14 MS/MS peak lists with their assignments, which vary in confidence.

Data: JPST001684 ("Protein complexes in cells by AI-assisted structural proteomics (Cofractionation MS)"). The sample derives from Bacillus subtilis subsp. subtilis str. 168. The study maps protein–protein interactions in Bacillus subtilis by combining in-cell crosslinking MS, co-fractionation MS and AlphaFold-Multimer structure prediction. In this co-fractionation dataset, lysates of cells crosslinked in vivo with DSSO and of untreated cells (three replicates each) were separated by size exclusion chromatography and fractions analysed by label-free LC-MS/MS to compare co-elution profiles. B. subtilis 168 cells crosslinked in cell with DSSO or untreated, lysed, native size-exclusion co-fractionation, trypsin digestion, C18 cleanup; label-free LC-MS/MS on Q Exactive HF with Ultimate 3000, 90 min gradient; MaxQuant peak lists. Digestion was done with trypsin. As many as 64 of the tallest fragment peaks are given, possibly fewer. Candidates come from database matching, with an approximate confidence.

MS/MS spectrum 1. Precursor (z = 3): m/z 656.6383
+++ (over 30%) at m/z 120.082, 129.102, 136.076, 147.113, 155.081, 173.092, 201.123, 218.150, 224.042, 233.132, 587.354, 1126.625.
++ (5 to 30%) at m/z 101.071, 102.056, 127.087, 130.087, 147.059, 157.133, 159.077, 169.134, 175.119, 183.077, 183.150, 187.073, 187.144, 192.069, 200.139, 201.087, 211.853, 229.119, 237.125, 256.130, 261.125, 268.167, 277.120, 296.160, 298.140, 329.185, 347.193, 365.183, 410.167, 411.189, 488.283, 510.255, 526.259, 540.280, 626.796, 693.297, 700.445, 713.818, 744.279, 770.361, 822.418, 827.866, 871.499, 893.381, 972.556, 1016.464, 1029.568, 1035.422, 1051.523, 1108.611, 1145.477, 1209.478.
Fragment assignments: 147.113 -> y1 +K, 218.150 -> y2 +A, 347.193 -> y3 +E, 510.255 -> y4 +Y, 626.796 -> y10(2+), 713.818 -> y11(2+) +C[+71.0371], 770.361 -> y12(2+) +L, 827.866 -> y13(2+) +D, 201.087 -> b2 +EA, 129.102 -> y1-H2O, 130.087 -> y1-NH3, 200.139 -> y2-H2O, 201.123 -> y2-NH3, 329.185 -> y3-H2O, 183.077 -> b2-H2O, 296.160 -> b3-H2O, 411.189 -> b4-H2O, 102.056 -> a1, 173.092 -> a2, 136.076 -> imm Y
Putative peptide: EAIDLC[+71.0371]VENRDEYEAK (highly likely)
Protein match: tRNA hydroxylation protein P2 (trhP2, O32035)
Position in protein: 265-280

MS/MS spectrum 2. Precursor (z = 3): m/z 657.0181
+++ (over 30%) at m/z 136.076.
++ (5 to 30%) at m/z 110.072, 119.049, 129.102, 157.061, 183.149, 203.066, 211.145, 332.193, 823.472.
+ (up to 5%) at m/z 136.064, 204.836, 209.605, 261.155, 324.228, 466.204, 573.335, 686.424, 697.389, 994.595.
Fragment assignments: 261.155 -> y3 +GGK, 332.193 -> y4 +A, 573.335 -> y6 +LQ, 686.424 -> y7 +L, 823.472 -> y8 +H, 697.389 -> y14(2+), 203.066 -> b2 +SD, 129.102 -> y1-H2O, 183.149 -> int PL-CO, 211.145 -> int PL, 324.228 -> int PLL, 110.072 -> imm H, 136.076 -> imm Y
Putative peptide: SDYPLLSEAGLHLLQAGGK (highly likely)
Matched intensity: 89%
Bond coverage: 7 of 18
Protein match: Heptaprenyl diphosphate synthase component 2 (hepT, P31114)
Position in protein: 55-73

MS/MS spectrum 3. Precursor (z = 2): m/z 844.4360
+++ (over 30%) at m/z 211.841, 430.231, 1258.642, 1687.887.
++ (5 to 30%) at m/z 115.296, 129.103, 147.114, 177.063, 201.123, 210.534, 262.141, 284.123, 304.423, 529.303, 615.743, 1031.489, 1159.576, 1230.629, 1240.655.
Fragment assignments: 147.114 -> y1 +K, 262.141 -> y2 +D, 430.231 -> y4 +PA, 529.303 -> y5 +V, 1031.489 -> b9, 1159.576 -> b10 +K, 1258.642 -> b11 +V, 129.103 -> y1-H2O, 1240.655 -> b11-H2O, 1687.887 -> precursor
Putative peptide: IERDTMGEVKVPADK (highly likely)
Matched intensity: 79%
Bond coverage: 5 of 14
Protein match: Fumarate hydratase class II (fumC, P07343)
Position in protein: 5-19

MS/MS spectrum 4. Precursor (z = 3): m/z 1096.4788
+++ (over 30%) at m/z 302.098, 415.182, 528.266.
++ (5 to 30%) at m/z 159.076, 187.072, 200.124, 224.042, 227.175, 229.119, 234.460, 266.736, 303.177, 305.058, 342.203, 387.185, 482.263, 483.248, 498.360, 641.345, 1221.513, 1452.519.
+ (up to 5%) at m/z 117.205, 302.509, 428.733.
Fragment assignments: 303.177 -> y3 +AGR, 187.072 -> b2 +DA, 302.098 -> b3 +D, 415.182 -> b4 +L, 528.266 -> b5 +L, 641.345 -> b6 +I, 159.076 -> a2, 387.185 -> a4, 227.175 -> int LL, 229.119 -> int DL, 342.203 -> int DLL
Putative peptide: DADLLISEC[+71.0371]NFYADQDGTSAGHM[+15.9949]NSLEAGR (about even)

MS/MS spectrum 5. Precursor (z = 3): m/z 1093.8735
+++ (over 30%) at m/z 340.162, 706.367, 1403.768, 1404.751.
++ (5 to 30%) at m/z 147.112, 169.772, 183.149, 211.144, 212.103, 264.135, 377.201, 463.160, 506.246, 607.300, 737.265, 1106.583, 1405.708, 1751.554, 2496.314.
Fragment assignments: 147.112 -> y1 +K, 377.201 -> y3 +TE, 506.246 -> y4 +E, 607.300 -> y5 +T, 706.367 -> y6 +V, 1106.583 -> y10, 1403.768 -> y13 +PLS, 737.265 -> b5-NH3, 264.135 -> a2, 183.149 -> int PL-CO, 211.144 -> int PL, 212.103 -> int NP, 340.162 -> int PNQ
Putative peptide: QYWM(ox)ELLDAVTGNPNQPLSSLSLVTETEK (highly likely)
Matched intensity: 71%
Bond coverage: 7 of 28
Protein match: Surfactin synthase subunit 1 (srfAA, P27206)
Position in protein: 2499-2527

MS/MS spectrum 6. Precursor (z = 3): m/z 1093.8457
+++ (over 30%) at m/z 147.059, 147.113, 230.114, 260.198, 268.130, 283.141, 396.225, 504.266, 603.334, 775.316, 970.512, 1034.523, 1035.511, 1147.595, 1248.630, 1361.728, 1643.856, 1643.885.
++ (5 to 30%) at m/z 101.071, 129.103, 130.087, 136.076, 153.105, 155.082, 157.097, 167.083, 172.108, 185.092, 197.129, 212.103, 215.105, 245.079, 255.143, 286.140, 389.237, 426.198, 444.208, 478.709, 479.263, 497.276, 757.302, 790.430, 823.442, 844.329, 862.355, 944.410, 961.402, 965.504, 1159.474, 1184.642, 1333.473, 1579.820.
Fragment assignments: 147.113 -> y1 +K, 260.198 -> y2 +L, 389.237 -> y3 +E, 504.266 -> y4 +D, 603.334 -> y5 +V, 1034.523 -> y9, 1147.595 -> y10 +L, 1248.630 -> y11 +T, 1361.728 -> y12 +L, 1643.856 -> y15 +PGQ, 215.105 -> b2 +VD, 444.208 -> b4 +TQ, 775.316 -> b7 +SDE, 862.355 -> b8 +S, 961.402 -> b9 +V, 129.103 -> y1-H2O, 130.087 -> y1-NH3, 970.512 -> y9-CH4SO, 1184.642 -> y11-CH4SO, 426.198 -> b4-H2O, 757.302 -> b7-H2O, 844.329 -> b8-H2O, 1159.474 -> b11-H2O, 155.082 -> int PG, 157.097 -> int PS-CO, 185.092 -> int PS, 212.103 -> int TQ-H2O, 230.114 -> int TQ, 245.079 -> int DE, 268.130 -> int PST-H2O, 283.141 -> int PGQ, 286.140 -> int PST, 396.225 -> int PGQL, 101.071 -> imm Q
Putative peptide: VDTQSDESVDTC[+71.0371]PSTPGQLTLGNM[+15.9949]LVDELK (highly likely)
Protein match: Peptidase T (pepT, P55179)
Position in protein: 15-44

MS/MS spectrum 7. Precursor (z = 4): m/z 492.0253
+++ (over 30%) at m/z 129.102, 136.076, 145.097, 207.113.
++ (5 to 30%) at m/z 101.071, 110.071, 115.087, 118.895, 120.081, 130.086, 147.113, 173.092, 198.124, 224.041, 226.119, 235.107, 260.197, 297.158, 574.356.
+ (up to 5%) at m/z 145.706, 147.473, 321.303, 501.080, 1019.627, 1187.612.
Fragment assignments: 147.113 -> y1 +K, 260.197 -> y2 +I, 1019.627 -> y9, 173.092 -> b2 +TA, 129.102 -> y1-H2O, 130.086 -> y1-NH3, 145.097 -> a2, 198.124 -> int PQ-CO, 207.113 -> int AY-CO, 226.119 -> int PQ, 235.107 -> int AY, 297.158 -> int APQ, 101.071 -> imm Q, 110.071 -> imm H, 136.076 -> imm Y
Putative peptide: TAYAPQADKPGLHLIEIK (highly likely)
Matched intensity: 87%
Bond coverage: 4 of 17
Protein match: 2-succinyl-5-enolpyruvyl-6-hydroxy-3-cyclohexene-1-carboxylate synthase (menD, P23970)
Position in protein: 536-553

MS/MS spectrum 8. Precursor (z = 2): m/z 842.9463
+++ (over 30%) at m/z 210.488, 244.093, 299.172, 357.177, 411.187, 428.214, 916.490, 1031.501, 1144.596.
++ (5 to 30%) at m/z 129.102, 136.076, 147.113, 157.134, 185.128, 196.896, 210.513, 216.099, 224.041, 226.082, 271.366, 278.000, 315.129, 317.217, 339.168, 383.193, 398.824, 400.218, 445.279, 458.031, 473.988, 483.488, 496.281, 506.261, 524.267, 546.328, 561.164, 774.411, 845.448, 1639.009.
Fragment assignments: 147.113 -> y1 +K, 317.217 -> y3 +AV, 445.279 -> y5 +GA, 546.328 -> y6 +T, 774.411 -> y8 +NN, 845.448 -> y9 +A, 916.490 -> y10 +A, 1031.501 -> y11 +D, 1144.596 -> y12 +L, 185.128 -> b2 +LA, 299.172 -> b3 +N, 428.214 -> b4 +E, 129.102 -> y1-H2O, 411.187 -> b4-NH3, 524.267 -> b5-NH3, 157.134 -> a2, 400.218 -> a4, 216.099 -> int NT, 226.082 -> int NE-H2O, 244.093 -> int NE, 315.129 -> int ANE, 339.168 -> int NEI-H2O, 357.177 -> int NEI
Putative peptide: LANEILDAANNTGAAVK (almost certain)
Matched intensity: 78%
Bond coverage: 12 of 16
Protein match: Small ribosomal subunit protein uS7 (rpsG, P21469)
Position in protein: 120-136

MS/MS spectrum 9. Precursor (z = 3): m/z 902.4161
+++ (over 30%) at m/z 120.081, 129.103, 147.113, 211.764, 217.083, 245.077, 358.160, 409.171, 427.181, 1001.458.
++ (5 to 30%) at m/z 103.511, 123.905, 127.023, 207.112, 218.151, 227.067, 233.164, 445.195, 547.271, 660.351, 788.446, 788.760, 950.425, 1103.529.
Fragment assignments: 147.113 -> y1 +K, 218.151 -> y2 +A, 547.271 -> y5 +EEA, 660.351 -> y6 +L, 788.446 -> y7 +K, 950.425 -> y18(2+), 245.077 -> b2 +ED, 358.160 -> b3 +L, 445.195 -> b4 +S, 129.103 -> y1-H2O, 227.067 -> b2-H2O, 427.181 -> b4-H2O, 217.083 -> a2, 120.081 -> imm F
Putative peptide: EDLSFLTSEMSSSTSGEEKLEEAAK (highly likely)
Matched intensity: 60%
Bond coverage: 9 of 24
Protein match: Chromosome partition protein Smc (smc, P51834)
Position in protein: 852-876

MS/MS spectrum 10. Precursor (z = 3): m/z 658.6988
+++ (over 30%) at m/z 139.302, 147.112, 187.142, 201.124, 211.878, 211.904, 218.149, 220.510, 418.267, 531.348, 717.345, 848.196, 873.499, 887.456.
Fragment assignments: 147.112 -> y1 +K, 218.149 -> y2 +A, 418.267 -> y4 +SL, 531.348 -> y5 +I, 873.499 -> y8 +NEV, 717.345 -> b6, 887.456 -> b8 +IG, 201.124 -> y2-NH3
Putative peptide: IPYVEDIGTINEVISLAK (highly likely)
Matched intensity: 67%
Bond coverage: 7 of 17
Protein match: Putative pyruvate, phosphate dikinase regulatory protein (yqfL, P54470)
Position in protein: 40-57

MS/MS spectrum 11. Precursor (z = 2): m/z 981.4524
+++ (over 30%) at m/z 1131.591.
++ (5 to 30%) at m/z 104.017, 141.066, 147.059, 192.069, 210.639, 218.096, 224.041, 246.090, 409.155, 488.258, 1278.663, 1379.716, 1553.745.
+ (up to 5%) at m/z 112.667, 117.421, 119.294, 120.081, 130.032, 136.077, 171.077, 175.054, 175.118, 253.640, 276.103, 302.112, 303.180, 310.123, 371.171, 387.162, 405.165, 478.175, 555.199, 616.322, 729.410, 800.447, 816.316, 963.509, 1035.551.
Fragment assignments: 175.118 -> y1 +R, 303.180 -> y3 +AG, 488.258 -> y5 +GQ, 616.322 -> y6 +Q, 729.410 -> y7 +I, 800.447 -> y8 +A, 963.509 -> y9 +Y, 1131.591 -> y11 +PA, 1278.663 -> y12 +F, 1379.716 -> y13 +T, 1553.745 -> y14 +C[+71.0371], 246.090 -> b2 +C[+71.0371]A, 409.155 -> b3 +Y, 147.059 -> a1, 218.096 -> a2, 276.103 -> int C[+71.0371]T, 120.081 -> imm F, 136.077 -> imm Y
Putative peptide: C[+71.0371]AYC[+71.0371]TFPAYAIQGQAGR (highly likely)
Protein match: Oxygen-independent coproporphyrinogen-III oxidase-like protein HemZ (hemZ, Q796V8)
Position in protein: 184-200

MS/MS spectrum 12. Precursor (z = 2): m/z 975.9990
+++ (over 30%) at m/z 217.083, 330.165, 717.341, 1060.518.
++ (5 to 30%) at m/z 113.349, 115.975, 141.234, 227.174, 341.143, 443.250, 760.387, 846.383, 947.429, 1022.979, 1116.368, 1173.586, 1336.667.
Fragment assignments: 717.341 -> y7, 846.383 -> y8 +E, 947.429 -> y9 +T, 1060.518 -> y10 +L, 1173.586 -> y11 +L, 1336.667 -> y12 +Y, 217.083 -> b2 +SE, 330.165 -> b3 +L, 443.250 -> b4 +L, 760.387 -> b7-H2O, 227.174 -> int LL, 341.143 -> int PGAD
Putative peptide: SELLATYLLTEPGADTEK (almost certain)
Matched intensity: 90%
Bond coverage: 9 of 17
Protein match: 2,3-diketo-5-methylthiopentyl-1-phosphate enolase (mtnW, O31666)
Position in protein: 2-19

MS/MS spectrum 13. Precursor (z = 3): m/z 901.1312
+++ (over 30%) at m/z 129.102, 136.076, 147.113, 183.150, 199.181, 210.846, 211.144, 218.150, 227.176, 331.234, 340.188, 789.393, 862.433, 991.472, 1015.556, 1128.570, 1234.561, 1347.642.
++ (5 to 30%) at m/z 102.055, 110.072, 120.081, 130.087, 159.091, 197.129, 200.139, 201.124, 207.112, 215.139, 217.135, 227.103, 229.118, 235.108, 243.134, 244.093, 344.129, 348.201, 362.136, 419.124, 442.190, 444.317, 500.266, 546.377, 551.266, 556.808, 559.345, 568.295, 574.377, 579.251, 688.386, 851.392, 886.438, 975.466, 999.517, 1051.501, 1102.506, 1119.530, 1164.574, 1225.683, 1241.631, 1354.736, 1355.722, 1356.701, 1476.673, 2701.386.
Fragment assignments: 147.113 -> y1 +K, 218.150 -> y2 +A, 331.234 -> y3 +L, 444.317 -> y4 +L, 559.345 -> y5 +D, 688.386 -> y6 +E, 862.433 -> y7 +C[+71.0371], 991.472 -> y8 +E, 1119.530 -> y9 +Q, 1234.561 -> y10 +D, 1347.642 -> y11 +L, 1476.673 -> y12 +E, 227.176 -> b2 +IL, 574.377 -> b5 +PLH, 1015.556 -> b10, 556.808 -> b11(2+) +P, 1225.683 -> b12 +L, 1354.736 -> b13 +E, 129.102 -> y1-H2O, 130.087 -> y1-NH3, 200.139 -> y2-H2O, 201.124 -> y2-NH3, 1102.506 -> y9-NH3, 551.266 -> y9-H2O(2+), 199.181 -> a2, 546.377 -> a5, 2701.386 -> precursor, 183.150 -> int LP-CO, 211.144 -> int LP, 215.139 -> int LE-CO, 227.103 -> int PE, 229.118 -> int LD, 243.134 -> int LE, 244.093 -> int DQ, 340.188 -> int PLE, 348.201 -> int PLH, 419.124 -> int C[+71.0371]ED, 442.190 -> int PESGA, 568.295 -> int PLELD, 102.055 -> imm E, 110.072 -> imm H
Putative peptide: ILPLHPESGAPLELDQEC[+71.0371]EDLLAK (highly likely)
Protein match: Uncharacterized UDP-glucosyltransferase YdhE (ydhE, O05496)
Position in protein: 136-159

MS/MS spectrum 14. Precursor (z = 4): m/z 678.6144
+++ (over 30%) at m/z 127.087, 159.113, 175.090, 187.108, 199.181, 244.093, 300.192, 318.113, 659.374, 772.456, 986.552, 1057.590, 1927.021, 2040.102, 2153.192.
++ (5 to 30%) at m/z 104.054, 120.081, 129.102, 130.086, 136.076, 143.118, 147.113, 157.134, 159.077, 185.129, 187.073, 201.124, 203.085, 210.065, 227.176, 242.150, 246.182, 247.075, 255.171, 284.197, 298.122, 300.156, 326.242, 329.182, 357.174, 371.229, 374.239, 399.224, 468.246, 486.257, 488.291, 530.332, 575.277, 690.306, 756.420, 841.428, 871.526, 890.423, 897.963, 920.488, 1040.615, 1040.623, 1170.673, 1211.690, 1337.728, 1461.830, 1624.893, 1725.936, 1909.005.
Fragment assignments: 147.113 -> y1 +K, 246.182 -> y2 +V, 659.374 -> y6, 756.420 -> y7 +P, 1211.690 -> y10 +WLR, 1461.830 -> y12 +HL, 1624.893 -> y13 +Y, 1725.936 -> y14 +T, 920.488 -> y15(2+) +N, 1927.021 -> y16 +S, 2040.102 -> y17 +L, 2153.192 -> y18 +I, 203.085 -> b2 +AM, 318.113 -> b3 +D, 129.102 -> y1-H2O, 130.086 -> y1-NH3, 1909.005 -> y16-H2O, 175.090 -> a2, 242.150 -> int AGI, 244.093 -> int DAG, 284.197 -> int GII, 104.054 -> imm M, 136.076 -> imm Y
Putative peptide: AMDAGIILSNTYHLWLRPGQDIVK (almost certain)
Matched intensity: 36%
Bond coverage: 14 of 23
Protein match: Queuine tRNA-ribosyltransferase (tgt, O32053)
Position in protein: 55-78